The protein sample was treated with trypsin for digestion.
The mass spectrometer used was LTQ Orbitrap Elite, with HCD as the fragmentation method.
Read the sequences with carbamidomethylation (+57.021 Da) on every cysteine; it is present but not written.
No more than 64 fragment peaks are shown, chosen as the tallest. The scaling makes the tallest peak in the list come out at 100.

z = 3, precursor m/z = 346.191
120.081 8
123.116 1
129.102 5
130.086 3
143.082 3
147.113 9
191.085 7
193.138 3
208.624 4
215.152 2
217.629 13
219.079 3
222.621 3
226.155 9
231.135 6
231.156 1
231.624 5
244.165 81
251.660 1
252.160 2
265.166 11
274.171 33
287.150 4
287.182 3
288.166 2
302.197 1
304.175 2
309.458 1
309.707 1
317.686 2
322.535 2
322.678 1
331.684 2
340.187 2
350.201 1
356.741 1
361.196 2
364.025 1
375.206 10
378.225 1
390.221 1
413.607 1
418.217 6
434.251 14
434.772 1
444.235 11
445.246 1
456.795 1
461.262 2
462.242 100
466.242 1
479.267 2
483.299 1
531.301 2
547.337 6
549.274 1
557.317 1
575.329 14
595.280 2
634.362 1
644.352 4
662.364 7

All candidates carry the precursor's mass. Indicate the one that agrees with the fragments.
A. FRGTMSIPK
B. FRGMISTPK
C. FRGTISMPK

Option: C; peptide: FRGTISMPK. Series b and y, matched ions: 9 for A, 5 for B and 12 for C.

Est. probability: 0.99
Fragment matches:
b4+	462.242
y2+	244.165
a4+	434.251
b5+	575.329
b4-H2O+	444.235
y3+	375.206
y2-H2O+	226.155
y1+	147.113
imm F	120.081
internal SM-CO	191.085
b6+	662.364
a5+	547.337
y1-H2O+	129.102
b4++	231.624
b6-H2O+	644.352
b2-NH3+	287.150
b4-H2O++	222.621
y1-NH3+	130.086
internal SM	219.079
b2+	304.175
b3+	361.196
prec-H2O+++	340.187
b6++	331.684
b5++	288.166
b6-H2O++	322.678
a6+	634.362
y8++	445.246
b5-H2O+	557.317